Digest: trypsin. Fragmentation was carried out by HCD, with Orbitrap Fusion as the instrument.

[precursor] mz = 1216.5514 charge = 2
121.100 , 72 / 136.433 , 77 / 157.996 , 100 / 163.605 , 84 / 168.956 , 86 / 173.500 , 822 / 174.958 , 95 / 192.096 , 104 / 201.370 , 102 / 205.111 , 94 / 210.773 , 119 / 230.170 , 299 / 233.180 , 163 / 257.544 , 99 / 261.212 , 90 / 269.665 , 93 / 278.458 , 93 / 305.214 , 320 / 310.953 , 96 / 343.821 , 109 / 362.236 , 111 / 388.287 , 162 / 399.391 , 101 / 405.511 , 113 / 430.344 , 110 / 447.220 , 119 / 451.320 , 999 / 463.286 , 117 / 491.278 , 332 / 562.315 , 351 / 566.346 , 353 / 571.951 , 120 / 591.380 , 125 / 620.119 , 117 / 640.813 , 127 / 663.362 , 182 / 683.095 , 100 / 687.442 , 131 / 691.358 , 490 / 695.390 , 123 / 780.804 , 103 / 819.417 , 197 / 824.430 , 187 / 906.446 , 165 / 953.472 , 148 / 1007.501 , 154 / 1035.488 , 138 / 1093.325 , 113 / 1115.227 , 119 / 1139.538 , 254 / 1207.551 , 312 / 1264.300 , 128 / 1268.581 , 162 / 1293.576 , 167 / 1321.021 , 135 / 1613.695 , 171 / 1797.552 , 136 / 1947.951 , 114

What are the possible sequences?
[TMTpro]-GEAEQSEEEGEEEEDK[TMTpro], 99%

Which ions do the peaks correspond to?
{"305.214": "cleaved tag", "362.236": "b1", "451.320": "y1", "463.286": "a2", "491.278": "b2", "562.315": "b3", "566.346": "y2", "663.362": "a4", "691.358": "b4", "695.390": "y3", "819.417": "b5", "824.430": "y4", "906.446": "b6", "953.472": "y5", "1007.501": "a7", "1035.488": "b7", "1139.538": "y7", "1207.551": "parent-H2O 2+", "1268.581": "y8", "1293.576": "b9", "1613.695": "y11"}

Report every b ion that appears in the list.
b1, b2, b3, b4, b5, b6, b7 and b9.

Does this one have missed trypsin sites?
Zero.

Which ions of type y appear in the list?
y1, y2, y3, y4, y5, y7, y8 and y11.

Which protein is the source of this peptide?
Microtubule-associated protein 1B (Map1b, P15205), residues 1004 to 1019.